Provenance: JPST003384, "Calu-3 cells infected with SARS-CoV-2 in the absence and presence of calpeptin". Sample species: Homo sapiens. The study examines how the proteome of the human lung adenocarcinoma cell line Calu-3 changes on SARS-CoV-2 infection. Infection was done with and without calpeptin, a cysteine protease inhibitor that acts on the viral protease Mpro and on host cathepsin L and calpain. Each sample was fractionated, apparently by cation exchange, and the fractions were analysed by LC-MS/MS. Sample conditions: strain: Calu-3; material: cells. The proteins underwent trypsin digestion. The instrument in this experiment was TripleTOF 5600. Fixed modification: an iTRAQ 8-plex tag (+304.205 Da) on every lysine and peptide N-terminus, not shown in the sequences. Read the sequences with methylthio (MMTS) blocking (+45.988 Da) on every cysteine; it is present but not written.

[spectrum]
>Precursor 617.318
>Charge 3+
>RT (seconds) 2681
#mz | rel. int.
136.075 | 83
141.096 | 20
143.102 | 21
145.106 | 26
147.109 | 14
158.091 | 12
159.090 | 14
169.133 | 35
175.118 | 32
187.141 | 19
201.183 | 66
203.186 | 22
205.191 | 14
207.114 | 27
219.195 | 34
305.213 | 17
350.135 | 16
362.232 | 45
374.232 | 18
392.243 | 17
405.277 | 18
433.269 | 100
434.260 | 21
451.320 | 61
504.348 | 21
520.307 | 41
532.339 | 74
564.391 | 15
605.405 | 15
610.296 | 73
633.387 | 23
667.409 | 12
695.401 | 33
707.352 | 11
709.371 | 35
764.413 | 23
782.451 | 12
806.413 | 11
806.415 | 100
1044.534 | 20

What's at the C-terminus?
Arginine (R).

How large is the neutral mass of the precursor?
1848.932 Da, calculated as (m/z − 1.00728) × 3.

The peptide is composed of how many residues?
It contains 14 residues.

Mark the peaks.
y1 175.118
y5 610.296
y6 709.371
y7 806.415
b1 362.232
b2 433.269
b3 532.339
b4 695.401
b7 1044.534
y1-NH3 158.091
b5-H2O 764.413
a2 405.277
a3 504.348
a4 667.409
SFD internal 350.135
immonium Y 136.075
intact tag 305.213

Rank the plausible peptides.
GAVYSFDPVGSYQR
Confidence in the match: 0.99

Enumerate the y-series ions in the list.
y1, y5, y6 and y7.